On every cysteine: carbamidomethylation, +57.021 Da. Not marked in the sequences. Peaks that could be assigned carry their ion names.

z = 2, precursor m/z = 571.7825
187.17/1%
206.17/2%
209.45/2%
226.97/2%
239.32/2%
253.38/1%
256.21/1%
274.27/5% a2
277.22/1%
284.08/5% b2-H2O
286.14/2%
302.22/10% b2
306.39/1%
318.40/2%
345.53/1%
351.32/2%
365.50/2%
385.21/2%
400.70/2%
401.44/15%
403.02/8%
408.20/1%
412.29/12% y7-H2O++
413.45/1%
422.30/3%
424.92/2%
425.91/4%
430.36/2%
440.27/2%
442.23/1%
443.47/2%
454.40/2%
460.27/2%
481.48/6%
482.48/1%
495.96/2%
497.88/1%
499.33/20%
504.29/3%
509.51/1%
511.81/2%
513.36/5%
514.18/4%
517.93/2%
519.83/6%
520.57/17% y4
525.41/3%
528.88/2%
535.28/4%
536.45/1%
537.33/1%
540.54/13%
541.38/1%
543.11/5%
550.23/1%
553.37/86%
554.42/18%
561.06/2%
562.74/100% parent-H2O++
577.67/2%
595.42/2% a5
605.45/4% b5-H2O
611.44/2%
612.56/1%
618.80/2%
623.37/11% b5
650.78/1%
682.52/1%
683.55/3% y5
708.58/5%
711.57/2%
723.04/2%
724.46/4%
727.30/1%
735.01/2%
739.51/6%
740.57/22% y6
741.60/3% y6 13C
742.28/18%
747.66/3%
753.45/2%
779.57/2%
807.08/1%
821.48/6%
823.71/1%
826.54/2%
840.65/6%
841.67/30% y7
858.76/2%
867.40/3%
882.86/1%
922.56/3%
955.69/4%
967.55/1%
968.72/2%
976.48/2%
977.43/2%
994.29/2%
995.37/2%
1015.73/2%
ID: DWTGYLPER[+6.0201]
Probability correct: 95%
Modifications: a heavy SILAC label on R9
Calculated monoisotopic mass: 1141.5500 Da
Precursor error: +0.4 ppm
Matched intensity: 39%
Backbone bonds with an ion: 4 of 8
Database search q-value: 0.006
Protein match: Histidine--tRNA ligase, mitochondrial (HTS1, P07263)
Residues: 438-446
Order not shown by the fragments: D1-W2, L6-R9

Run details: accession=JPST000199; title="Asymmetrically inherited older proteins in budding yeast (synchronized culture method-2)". Organism: Saccharomyces cerevisiae. Conditions of this sample: run type: fraction series; material: mother cells; time: one synchronized cell cycle from virgin G1 cells; fraction: 3. Digestion enzyme: trypsin. Acquisition was done on LTQ Orbitrap. Fragment masses are of low resolution, good to about 0.5 m/z.